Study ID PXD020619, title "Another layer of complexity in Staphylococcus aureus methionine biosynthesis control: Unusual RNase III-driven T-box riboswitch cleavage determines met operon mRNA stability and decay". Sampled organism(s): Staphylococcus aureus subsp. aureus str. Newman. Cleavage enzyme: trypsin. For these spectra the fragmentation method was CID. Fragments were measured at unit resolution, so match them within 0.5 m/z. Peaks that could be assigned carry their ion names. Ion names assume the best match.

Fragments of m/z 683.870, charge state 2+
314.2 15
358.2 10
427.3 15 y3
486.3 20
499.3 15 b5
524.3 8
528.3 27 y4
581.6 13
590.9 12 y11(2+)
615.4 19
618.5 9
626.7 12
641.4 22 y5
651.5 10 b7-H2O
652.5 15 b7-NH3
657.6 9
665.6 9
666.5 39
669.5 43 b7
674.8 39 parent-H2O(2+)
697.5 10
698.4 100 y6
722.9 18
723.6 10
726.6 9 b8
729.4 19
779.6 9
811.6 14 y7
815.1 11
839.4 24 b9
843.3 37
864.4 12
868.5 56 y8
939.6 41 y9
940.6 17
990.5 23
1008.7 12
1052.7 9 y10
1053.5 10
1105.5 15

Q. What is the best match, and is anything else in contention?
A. ADQIAGIGITNQR[Label:13C(6)15N(4)] - 99%